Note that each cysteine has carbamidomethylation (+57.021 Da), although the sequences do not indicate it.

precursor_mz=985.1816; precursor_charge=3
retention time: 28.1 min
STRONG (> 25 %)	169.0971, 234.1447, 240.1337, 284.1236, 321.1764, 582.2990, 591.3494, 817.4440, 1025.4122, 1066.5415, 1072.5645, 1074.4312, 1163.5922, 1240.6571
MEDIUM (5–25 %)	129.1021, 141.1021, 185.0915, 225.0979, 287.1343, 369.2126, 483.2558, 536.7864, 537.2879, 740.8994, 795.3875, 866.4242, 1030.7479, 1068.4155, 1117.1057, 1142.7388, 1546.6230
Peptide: TNAPVPVAEEPQAVAPAAPAPSAPEPSLFK
Confidence: 60%
Identified fragments:
* 129.1021 = y1-H2O
* 240.1337 = int(APA)
* 287.1343 = b3
* 483.2558 = b5
* 536.7864 = y10(2+)
* 591.3494 = y5
* 817.4440 = y7
* 1072.5645 = y10
* 1240.6571 = y12

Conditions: Metaproteomic analysis of biological traces recovered from historical garments to identify proteins from humans, microbes and other organisms. Thirteen textile samples were analysed. Conditions of this sample: material: biological traces on historical clothing; extract: SDS-PAGE single band, trypsin digest. Protease: trypsin. Mass spectrometer used: Orbitrap Astral.